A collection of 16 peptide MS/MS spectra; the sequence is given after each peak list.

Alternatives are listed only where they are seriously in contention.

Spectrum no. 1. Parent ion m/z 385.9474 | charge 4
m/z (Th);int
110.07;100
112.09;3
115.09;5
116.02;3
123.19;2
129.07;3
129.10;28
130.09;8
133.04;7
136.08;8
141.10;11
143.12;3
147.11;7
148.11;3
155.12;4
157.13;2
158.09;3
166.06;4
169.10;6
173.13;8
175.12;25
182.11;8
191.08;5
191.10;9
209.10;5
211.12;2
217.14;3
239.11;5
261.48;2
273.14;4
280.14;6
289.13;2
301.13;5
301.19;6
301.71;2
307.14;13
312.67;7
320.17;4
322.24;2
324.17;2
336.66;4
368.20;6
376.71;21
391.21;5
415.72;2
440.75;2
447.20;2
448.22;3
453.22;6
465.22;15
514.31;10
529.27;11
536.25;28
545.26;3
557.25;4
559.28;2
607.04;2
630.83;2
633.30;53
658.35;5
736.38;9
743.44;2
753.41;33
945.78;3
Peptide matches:
1. KAAHTVYHPAGTC[+57.0215]K (prob. 90%)
Interpreted peaks: [(147.11, "y1"), (307.14, "y2"), (465.22, "y4"), (536.25, "y5"), (633.30, "y6"), (129.10, "y1-H2O"), (130.09, "y1-NH3"), (289.13, "y2-H2O"), (447.20, "y4-H2O"), (391.21, "b4-NH3"), (753.41, "b7-H2O"), (129.07, "int. AG"), (141.10, "int. PA-CO"), (169.10, "int. PA"), (209.10, "int. AH"), (211.12, "int. HT-CO"), (239.11, "int. HT"), (273.14, "int. YH-CO"), (280.14, "int. AAH"), (301.13, "int. YH"), (110.07, "immonium H"), (133.04, "immonium C(cam)"), (136.08, "immonium Y")]

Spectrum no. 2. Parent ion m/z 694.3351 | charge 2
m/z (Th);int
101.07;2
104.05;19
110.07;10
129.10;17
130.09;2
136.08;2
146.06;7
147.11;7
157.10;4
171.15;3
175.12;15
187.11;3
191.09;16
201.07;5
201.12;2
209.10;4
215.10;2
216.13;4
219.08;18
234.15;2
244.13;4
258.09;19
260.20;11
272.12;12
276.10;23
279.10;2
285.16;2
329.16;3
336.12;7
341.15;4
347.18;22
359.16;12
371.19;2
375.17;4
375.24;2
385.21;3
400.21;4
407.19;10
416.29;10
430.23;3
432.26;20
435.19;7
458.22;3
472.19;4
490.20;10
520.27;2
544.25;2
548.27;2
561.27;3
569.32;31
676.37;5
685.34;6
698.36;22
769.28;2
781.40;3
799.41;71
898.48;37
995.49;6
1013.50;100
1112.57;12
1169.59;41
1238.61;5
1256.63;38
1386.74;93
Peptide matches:
1. MSGVDVTEHGTVR (prob. 99%)
Interpreted peaks: [(175.12, "y1"), (375.24, "y3"), (432.26, "y4"), (569.32, "y5"), (698.36, "y6"), (799.41, "y7"), (400.21, "y7++"), (898.48, "y8"), (1013.50, "y9"), (1112.57, "y10"), (1169.59, "y11"), (1256.63, "y12"), (219.08, "b2"), (276.10, "b3"), (375.17, "b4"), (490.20, "b5"), (781.40, "y7-H2O"), (995.49, "y9-H2O"), (548.27, "y10-NH3++"), (1238.61, "y12-H2O"), (201.07, "b2-H2O"), (258.09, "b3-H2O"), (472.19, "b5-H2O"), (191.09, "a2"), (347.18, "a4"), (685.34, "precursor-H2O++"), (129.10, "int. GV-CO"), (157.10, "int. GV"), (187.11, "int. VD-CO"), (201.12, "int. VT"), (215.10, "int. VD"), (244.13, "int. SGV"), (272.12, "int. GVD"), (359.16, "int. SGVD"), (104.05, "immonium M"), (110.07, "immonium H")]

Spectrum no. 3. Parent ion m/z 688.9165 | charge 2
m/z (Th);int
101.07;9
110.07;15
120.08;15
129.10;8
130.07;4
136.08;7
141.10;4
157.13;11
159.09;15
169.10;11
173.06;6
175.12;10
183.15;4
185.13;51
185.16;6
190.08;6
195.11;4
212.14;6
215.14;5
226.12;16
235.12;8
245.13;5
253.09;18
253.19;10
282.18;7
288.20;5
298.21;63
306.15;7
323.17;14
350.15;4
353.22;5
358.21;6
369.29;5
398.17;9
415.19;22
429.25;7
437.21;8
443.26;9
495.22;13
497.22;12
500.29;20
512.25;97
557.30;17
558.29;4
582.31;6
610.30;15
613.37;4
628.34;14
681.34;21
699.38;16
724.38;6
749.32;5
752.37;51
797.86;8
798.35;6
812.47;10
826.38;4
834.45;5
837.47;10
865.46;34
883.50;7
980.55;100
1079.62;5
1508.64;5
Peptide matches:
1. ALLVPALAAGGPQAK (prob. 99%)
Interpreted peaks: [(443.26, "y4"), (500.29, "y5"), (557.30, "y6"), (628.34, "y7"), (699.38, "y8"), (812.47, "y9"), (883.50, "y10"), (980.55, "y11"), (1079.62, "y12"), (185.13, "b2"), (298.21, "b3"), (129.10, "y1-H2O"), (157.13, "a2"), (282.18, "int. PAL"), (353.22, "int. PALA"), (101.07, "immonium Q")]

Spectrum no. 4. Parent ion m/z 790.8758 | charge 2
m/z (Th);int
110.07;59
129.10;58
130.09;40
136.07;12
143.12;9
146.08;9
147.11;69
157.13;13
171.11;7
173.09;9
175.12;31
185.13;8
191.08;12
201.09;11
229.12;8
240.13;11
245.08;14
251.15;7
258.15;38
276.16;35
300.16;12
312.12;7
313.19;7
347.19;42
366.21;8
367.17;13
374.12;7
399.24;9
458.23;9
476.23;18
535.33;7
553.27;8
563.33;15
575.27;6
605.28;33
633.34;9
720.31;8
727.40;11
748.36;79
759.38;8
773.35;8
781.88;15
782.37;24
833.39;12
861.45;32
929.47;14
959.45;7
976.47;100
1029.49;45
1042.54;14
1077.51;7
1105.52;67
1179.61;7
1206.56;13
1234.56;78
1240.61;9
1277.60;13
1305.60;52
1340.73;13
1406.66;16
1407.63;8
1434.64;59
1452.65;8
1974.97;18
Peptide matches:
1. RLESFDLDEEAEK (prob. 99%)
Interpreted peaks: [(147.11, "y1"), (276.16, "y2"), (347.19, "y3"), (476.23, "y4"), (605.28, "y5"), (720.31, "y6"), (833.39, "y7"), (399.24, "b3"), (633.34, "b5"), (748.36, "b6"), (861.45, "b7"), (976.47, "b8"), (1105.52, "b9"), (553.27, "b9++"), (1234.56, "b10"), (1305.60, "b11"), (1434.64, "b12"), (129.10, "y1-H2O"), (130.09, "y1-NH3"), (258.15, "y2-H2O"), (458.23, "y4-H2O"), (959.45, "b8-NH3"), (1206.56, "a10"), (1277.60, "a11"), (781.88, "precursor-H2O++"), (782.37, "precursor-NH3++"), (173.09, "int. EA-CO"), (201.09, "int. EA"), (229.12, "int. DL"), (245.08, "int. DE"), (374.12, "int. DEE")]

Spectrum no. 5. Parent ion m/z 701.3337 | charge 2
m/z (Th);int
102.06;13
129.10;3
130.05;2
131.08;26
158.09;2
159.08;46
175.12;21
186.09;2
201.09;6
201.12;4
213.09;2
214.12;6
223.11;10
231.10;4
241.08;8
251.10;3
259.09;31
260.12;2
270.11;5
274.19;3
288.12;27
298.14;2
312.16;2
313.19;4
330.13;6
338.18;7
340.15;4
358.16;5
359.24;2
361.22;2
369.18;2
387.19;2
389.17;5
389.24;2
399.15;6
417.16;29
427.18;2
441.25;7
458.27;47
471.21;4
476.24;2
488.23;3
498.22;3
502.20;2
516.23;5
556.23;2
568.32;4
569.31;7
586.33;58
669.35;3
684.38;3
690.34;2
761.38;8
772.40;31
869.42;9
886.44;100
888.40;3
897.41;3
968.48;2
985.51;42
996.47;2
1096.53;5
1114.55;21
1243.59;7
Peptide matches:
1. SAEEVNADQPSVR (prob. 99%)
Interpreted peaks: [(175.12, "y1"), (274.19, "y2"), (361.22, "y3"), (458.27, "y4"), (586.33, "y5"), (772.40, "y7"), (886.44, "y8"), (985.51, "y9"), (1114.55, "y10"), (1243.59, "y11"), (159.08, "b2"), (288.12, "b3"), (417.16, "b4"), (516.23, "b5"), (158.09, "y1-NH3"), (441.25, "y4-NH3"), (568.32, "y5-H2O"), (569.31, "y5-NH3"), (869.42, "y8-NH3"), (968.48, "y9-NH3"), (270.11, "b3-H2O"), (399.15, "b4-H2O"), (498.22, "b5-H2O"), (131.08, "a2"), (260.12, "a3"), (389.17, "a4"), (488.23, "a5"), (186.09, "int. NA"), (201.09, "int. AE"), (214.12, "int. VN"), (231.10, "int. EE-CO"), (241.08, "int. EE-H2O"), (259.09, "int. EE"), (330.13, "int. AEE"), (340.15, "int. EEV-H2O"), (358.16, "int. EEV"), (102.06, "immonium E")]

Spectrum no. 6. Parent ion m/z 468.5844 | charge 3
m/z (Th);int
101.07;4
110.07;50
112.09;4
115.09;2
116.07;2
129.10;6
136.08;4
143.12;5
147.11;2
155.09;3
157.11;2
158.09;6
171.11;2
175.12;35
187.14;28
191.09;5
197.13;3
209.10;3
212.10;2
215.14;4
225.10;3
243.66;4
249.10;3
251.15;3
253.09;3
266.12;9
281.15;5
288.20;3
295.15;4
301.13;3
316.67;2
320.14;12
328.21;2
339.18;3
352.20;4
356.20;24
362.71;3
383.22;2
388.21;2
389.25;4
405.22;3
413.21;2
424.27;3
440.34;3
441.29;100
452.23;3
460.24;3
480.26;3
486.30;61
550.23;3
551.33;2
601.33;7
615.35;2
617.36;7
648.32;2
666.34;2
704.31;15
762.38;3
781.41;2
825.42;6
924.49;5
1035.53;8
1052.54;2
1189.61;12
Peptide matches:
1. TLHQVSHDPTLR (prob. 99%)
Interpreted peaks: [(175.12, "y1"), (288.20, "y2"), (389.25, "y3"), (486.30, "y4"), (243.66, "y4++"), (601.33, "y5"), (825.42, "y7"), (413.21, "y7++"), (924.49, "y8"), (1052.54, "y9"), (1189.61, "y10"), (215.14, "b2"), (352.20, "b3"), (480.26, "b4"), (157.11, "y1-H2O"), (158.09, "y1-NH3"), (1035.53, "y9-NH3"), (197.13, "b2-H2O"), (187.14, "a2"), (225.10, "int. SH"), (251.15, "int. LH"), (253.09, "int. HD"), (266.12, "int. HQ"), (452.23, "int. HQVS"), (101.07, "immonium Q"), (110.07, "immonium H"), (112.09, "immonium R-NH3")]

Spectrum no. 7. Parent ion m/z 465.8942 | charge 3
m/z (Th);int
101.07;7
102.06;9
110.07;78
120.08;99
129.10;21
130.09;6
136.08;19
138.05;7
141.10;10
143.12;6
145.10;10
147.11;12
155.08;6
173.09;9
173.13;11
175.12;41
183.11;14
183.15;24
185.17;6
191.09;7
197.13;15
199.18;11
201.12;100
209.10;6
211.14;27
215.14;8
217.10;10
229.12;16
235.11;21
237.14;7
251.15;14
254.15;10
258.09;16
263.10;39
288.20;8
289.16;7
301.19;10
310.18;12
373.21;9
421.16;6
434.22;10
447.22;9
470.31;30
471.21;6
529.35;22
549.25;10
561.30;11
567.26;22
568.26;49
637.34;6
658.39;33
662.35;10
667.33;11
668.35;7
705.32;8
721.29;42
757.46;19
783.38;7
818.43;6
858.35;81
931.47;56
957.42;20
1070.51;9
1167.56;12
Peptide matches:
1. DLPLVHGDDVC[+57.0215]R (prob. 99%)
Interpreted peaks: [(175.12, "y1"), (434.22, "y3"), (549.25, "y4"), (721.29, "y6"), (858.35, "y7"), (957.42, "y8"), (1070.51, "y9"), (1167.56, "y10"), (229.12, "b2"), (201.12, "a2"), (110.07, "immonium H")]

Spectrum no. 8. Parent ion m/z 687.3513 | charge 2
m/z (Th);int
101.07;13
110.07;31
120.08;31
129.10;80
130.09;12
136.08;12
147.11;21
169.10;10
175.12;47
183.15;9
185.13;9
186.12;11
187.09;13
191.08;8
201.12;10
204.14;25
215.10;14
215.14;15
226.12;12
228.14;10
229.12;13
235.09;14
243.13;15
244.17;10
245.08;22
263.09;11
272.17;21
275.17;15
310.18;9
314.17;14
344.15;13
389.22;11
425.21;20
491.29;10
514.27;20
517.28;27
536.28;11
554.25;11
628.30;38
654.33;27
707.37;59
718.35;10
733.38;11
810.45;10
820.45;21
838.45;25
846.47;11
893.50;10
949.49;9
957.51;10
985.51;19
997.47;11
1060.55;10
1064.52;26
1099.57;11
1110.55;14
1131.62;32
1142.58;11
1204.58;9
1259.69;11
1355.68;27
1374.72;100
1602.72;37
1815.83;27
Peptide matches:
1. [-17.0265]-QVVDEISESTKR (prob. 99%)
Interpreted peaks: [(175.12, "y1"), (491.29, "y4"), (707.37, "y6"), (820.45, "y7"), (949.49, "y8"), (1064.52, "y9"), (310.18, "b3"), (425.21, "b4"), (554.25, "b5"), (101.07, "immonium Q")]

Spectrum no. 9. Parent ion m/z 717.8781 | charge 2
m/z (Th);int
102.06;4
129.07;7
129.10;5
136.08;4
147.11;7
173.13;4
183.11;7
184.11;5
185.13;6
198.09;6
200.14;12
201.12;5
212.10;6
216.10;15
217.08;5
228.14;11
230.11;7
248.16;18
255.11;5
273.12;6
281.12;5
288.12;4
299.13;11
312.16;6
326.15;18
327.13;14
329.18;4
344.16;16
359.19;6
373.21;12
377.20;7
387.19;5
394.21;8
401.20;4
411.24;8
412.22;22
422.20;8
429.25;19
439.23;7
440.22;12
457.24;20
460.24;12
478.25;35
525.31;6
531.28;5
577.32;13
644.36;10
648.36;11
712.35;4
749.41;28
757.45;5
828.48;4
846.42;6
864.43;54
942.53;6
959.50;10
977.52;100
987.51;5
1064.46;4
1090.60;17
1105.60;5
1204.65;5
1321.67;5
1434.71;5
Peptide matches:
1. ISEYNAILASPEK (prob. 90%)
Interpreted peaks: [(147.11, "y1"), (373.21, "y3"), (460.24, "y4"), (531.28, "y5"), (644.36, "y6"), (757.45, "y7"), (828.48, "y8"), (942.53, "y9"), (1105.60, "y10"), (1321.67, "y12"), (201.12, "b2"), (129.10, "y1-H2O"), (183.11, "b2-H2O"), (312.16, "b3-H2O"), (173.13, "a2"), (102.06, "immonium E"), (136.08, "immonium Y")]
Probable second peptide in the scan: AGTNILDTAVTETK (2+), giving b2 129.07, b3 230.11, y2 248.16, b4 344.16, y3 377.20, b5 457.24, y4 478.25, y5 577.32, y6 648.36, y7 749.41, y8 864.43, y9 977.52, y10 1090.60, y11 1204.65

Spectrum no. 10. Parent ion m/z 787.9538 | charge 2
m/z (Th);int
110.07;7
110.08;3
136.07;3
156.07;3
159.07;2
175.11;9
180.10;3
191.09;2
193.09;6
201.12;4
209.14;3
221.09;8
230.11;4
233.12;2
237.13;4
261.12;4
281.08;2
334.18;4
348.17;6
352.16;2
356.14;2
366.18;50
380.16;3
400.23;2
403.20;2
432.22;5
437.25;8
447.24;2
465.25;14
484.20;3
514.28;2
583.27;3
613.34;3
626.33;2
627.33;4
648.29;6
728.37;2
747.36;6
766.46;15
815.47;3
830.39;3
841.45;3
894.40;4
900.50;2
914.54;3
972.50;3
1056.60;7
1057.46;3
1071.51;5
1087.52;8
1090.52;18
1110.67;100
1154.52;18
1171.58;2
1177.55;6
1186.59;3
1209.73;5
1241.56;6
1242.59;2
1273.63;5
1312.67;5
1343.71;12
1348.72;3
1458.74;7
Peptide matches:
1. LDHVPVVAIVGQTAR (prob. 90%)
Interpreted peaks: [(815.47, "y8"), (914.54, "y9"), (1110.67, "y11"), (1209.73, "y12"), (366.18, "b3"), (465.25, "b4"), (514.28, "y5-H2O"), (613.34, "y6-H2O"), (348.17, "b3-H2O"), (447.24, "b4-H2O"), (437.25, "a4"), (352.16, "int. DHV")]

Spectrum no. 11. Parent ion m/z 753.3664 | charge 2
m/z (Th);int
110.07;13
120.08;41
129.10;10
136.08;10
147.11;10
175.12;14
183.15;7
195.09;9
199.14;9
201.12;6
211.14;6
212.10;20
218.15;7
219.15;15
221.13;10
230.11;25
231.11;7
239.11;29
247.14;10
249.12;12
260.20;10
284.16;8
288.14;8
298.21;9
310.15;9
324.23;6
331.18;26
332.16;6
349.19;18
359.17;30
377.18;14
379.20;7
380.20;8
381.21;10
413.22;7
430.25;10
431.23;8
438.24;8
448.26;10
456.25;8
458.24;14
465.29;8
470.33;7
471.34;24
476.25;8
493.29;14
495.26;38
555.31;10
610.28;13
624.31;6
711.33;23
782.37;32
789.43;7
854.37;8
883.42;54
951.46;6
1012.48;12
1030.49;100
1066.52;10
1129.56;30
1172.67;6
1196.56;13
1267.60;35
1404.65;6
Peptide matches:
1. AGTFVFTATDGGYAK (prob. 99%)
Interpreted peaks: [(147.11, "y1"), (218.15, "y2"), (381.21, "y3"), (438.24, "y4"), (495.26, "y5"), (610.28, "y6"), (711.33, "y7"), (782.37, "y8"), (883.42, "y9"), (1030.49, "y10"), (1129.56, "y11"), (230.11, "b3"), (377.18, "b4"), (476.25, "b5"), (129.10, "y1-H2O"), (201.12, "y2-NH3"), (1012.48, "y10-H2O"), (212.10, "b3-H2O"), (359.17, "b4-H2O"), (458.24, "b5-H2O"), (349.19, "a4"), (448.26, "a5"), (219.15, "int. FV-CO"), (221.13, "int. TF-CO"), (231.11, "int. TF-H2O"), (247.14, "int. FV"), (249.12, "int. TF"), (120.08, "immonium F"), (136.08, "immonium Y")]

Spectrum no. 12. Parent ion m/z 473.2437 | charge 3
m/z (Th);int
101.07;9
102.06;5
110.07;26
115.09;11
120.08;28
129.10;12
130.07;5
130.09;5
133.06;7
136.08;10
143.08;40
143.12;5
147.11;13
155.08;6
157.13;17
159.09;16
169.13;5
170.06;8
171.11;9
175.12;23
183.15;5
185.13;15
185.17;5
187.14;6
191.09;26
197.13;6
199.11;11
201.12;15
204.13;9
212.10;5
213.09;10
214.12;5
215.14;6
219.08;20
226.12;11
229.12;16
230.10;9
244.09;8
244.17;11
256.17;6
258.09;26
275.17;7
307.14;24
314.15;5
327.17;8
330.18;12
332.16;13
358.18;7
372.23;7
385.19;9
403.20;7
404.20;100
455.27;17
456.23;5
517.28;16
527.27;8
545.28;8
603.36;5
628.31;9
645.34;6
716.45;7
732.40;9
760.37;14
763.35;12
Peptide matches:
1. SMLAAALDQLPC[+57.0215]K (prob. 99%)
Interpreted peaks: [(147.11, "y1"), (307.14, "y2"), (404.20, "y3"), (517.28, "y4"), (645.34, "y5"), (760.37, "y6"), (219.08, "b2"), (332.16, "b3"), (403.20, "b4"), (545.28, "b6"), (129.10, "y1-H2O"), (130.09, "y1-NH3"), (628.31, "y5-NH3"), (314.15, "b3-H2O"), (385.19, "b4-H2O"), (456.23, "b5-H2O"), (527.27, "b6-H2O"), (191.09, "a2"), (214.12, "int. AAA"), (256.17, "int. LAA"), (101.07, "immonium Q")]

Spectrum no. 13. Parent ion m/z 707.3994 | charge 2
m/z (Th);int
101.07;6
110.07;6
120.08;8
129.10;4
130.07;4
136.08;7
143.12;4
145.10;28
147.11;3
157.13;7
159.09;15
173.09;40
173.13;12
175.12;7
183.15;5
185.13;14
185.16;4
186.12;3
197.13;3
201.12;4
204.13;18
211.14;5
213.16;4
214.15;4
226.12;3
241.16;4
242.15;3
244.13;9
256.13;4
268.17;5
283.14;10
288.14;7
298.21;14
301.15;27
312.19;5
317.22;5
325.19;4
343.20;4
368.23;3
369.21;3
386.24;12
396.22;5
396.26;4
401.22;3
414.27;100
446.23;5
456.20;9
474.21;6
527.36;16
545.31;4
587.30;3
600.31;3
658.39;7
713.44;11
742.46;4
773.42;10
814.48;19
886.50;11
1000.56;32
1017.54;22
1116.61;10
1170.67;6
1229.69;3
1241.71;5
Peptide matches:
1. TAAGIWTWLPLGK (prob. 99%)
Interpreted peaks: [(147.11, "y1"), (204.13, "y2"), (317.22, "y3"), (414.27, "y4"), (527.36, "y5"), (713.44, "y6"), (814.48, "y7"), (1000.56, "y8"), (1170.67, "y10"), (1241.71, "y11"), (173.09, "b2"), (244.13, "b3"), (301.15, "b4"), (600.31, "b6"), (129.10, "y1-H2O"), (186.12, "y2-H2O"), (396.26, "y4-H2O"), (226.12, "b3-H2O"), (283.14, "b4-H2O"), (396.22, "b5-H2O"), (145.10, "a2"), (183.15, "int. LP-CO"), (211.14, "int. LP"), (242.15, "int. AGI"), (268.17, "int. PLG"), (288.14, "int. WT"), (401.22, "int. IWT"), (456.20, "int. WTW-H2O"), (474.21, "int. WTW"), (587.30, "int. IWTW"), (159.09, "immonium W")]

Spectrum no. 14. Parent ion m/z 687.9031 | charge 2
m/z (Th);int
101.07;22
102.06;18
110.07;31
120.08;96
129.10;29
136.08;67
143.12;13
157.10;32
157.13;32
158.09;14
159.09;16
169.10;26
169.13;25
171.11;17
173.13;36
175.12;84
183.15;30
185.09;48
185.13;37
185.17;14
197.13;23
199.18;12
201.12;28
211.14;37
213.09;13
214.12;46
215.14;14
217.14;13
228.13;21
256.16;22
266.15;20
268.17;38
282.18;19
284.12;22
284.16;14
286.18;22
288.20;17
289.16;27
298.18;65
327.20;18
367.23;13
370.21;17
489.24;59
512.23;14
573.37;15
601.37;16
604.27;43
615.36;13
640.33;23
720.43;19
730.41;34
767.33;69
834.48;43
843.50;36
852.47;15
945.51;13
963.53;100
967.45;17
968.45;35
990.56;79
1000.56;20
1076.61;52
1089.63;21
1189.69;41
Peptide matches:
1. ALTVFLEALEIR (prob. 99%)
Interpreted peaks: [(175.12, "y1"), (288.20, "y2"), (601.37, "y5"), (730.41, "y6"), (843.50, "y7"), (990.56, "y8"), (1089.63, "y9"), (185.13, "b2"), (286.18, "b3"), (158.09, "y1-NH3"), (268.17, "b3-H2O"), (367.23, "b4-H2O"), (157.13, "a2"), (102.06, "immonium E"), (120.08, "immonium F")]

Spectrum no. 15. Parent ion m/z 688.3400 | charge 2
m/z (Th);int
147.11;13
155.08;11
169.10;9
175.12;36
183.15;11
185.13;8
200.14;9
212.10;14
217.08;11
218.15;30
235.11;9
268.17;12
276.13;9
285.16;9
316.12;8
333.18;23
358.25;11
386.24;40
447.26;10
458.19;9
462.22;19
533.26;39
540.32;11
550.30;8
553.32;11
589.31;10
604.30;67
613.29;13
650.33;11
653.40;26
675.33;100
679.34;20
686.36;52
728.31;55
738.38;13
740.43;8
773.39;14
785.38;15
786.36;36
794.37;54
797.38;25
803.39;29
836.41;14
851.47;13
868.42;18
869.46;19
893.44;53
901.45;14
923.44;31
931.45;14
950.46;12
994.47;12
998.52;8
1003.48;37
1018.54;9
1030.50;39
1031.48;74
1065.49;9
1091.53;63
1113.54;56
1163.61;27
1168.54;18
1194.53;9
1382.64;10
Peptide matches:
1. IGNPASWQFAER (prob. 90%)
Interpreted peaks: [(175.12, "y1"), (650.33, "y5"), (836.41, "y6"), (923.44, "y7"), (462.22, "y7++"), (994.47, "y8"), (1091.53, "y9"), (285.16, "b3"), (679.34, "precursor-H2O++")]

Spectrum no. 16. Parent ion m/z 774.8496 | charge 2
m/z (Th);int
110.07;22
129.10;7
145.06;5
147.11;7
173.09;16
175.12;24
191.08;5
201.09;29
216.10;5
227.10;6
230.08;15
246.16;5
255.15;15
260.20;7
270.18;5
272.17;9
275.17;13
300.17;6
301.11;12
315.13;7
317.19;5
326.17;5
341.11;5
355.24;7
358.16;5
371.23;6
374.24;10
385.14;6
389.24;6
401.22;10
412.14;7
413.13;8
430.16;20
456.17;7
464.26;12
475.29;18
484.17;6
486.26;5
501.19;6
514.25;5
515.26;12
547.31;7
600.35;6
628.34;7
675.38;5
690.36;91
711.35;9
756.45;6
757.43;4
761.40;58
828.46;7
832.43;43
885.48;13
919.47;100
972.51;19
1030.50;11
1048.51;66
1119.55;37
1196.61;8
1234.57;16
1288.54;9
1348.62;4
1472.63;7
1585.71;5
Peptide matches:
1. AENDAESAAPEFAAR (prob. 99%)
Interpreted peaks: [(175.12, "y1"), (246.16, "y2"), (317.19, "y3"), (464.26, "y4"), (690.36, "y6"), (761.40, "y7"), (832.43, "y8"), (919.47, "y9"), (1048.51, "y10"), (1119.55, "y11"), (1234.57, "y12"), (1348.62, "y13"), (201.09, "b2"), (315.13, "b3"), (430.16, "b4"), (501.19, "b5"), (300.17, "y3-NH3"), (1030.50, "y10-H2O"), (412.14, "b4-H2O"), (413.13, "b4-NH3"), (484.17, "b5-NH3"), (173.09, "a2"), (227.10, "int. PE"), (230.08, "int. ND"), (301.11, "int. NDA")]

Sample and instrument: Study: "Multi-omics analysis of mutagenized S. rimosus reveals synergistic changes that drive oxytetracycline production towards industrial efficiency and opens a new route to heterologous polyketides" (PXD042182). The origin of the sample is Streptomyces rimosus subsp. rimosus. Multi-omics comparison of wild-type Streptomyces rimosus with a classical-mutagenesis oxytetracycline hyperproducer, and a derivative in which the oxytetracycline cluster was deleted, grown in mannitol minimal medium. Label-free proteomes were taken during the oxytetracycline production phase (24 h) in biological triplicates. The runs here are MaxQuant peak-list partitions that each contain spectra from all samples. The peptides come from proteins digested with trypsin. The instrument in this experiment was Q Exactive HF. Peaks come from MaxQuant's processed lists, in which most multiply charged fragments are given as 1+.